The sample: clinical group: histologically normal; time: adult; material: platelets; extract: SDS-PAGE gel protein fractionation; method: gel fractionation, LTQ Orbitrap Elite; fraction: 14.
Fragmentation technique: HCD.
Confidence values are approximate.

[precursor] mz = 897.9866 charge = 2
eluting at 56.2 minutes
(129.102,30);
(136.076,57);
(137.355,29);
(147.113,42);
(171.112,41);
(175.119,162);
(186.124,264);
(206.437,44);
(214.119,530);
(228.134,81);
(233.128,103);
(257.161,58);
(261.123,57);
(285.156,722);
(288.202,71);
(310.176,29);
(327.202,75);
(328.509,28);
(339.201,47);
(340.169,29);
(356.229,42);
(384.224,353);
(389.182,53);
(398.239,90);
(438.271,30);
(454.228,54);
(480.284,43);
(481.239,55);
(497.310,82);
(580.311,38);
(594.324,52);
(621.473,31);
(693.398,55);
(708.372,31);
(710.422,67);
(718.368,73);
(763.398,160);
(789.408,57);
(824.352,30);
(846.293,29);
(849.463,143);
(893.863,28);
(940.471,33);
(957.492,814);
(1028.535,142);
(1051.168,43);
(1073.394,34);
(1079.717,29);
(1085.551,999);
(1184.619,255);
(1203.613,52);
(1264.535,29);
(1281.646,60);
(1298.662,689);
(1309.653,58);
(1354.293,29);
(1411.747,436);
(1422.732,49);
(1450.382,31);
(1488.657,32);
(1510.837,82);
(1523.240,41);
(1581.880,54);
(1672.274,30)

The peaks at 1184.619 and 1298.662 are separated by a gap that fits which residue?
The gap amounts to 114.043; the matching residue is asparagine (N) at residue mass 114.043.

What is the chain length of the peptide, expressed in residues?
Residues: 19.

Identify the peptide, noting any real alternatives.
NVAVINVGAPAAGMNAAVR - 99%

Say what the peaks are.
{"y12": 1085.551, "y10": 957.492, "b3": 285.156, "y14": 1298.662, "b2": 214.119, "y15": 1411.747, "b4": 384.224, "a2": 186.124, "y13": 1184.619, "y1": 175.119, "y11": 1028.535, "internal AVIN": 398.239, "b5": 497.310, "internal IN": 228.134, "internal VIN": 327.202, "y7": 718.368, "b7": 710.422, "y14-NH3": 1281.646, "a3": 257.161, "y8": 789.408, "b7-NH3": 693.398, "b6-NH3": 594.324, "b5-NH3": 480.284, "a4": 356.229, "internal VA": 171.112, "y10-NH3": 940.471}

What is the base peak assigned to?
The signal at m/z 1085.551 is annotated y12: the last 12 residues (GAPAAGMNAAVR), charge 1+.

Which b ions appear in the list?
b2, b3, b4, b5 and b7.

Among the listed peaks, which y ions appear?
y1, y7, y8, y10, y11, y12, y13, y14 and y15.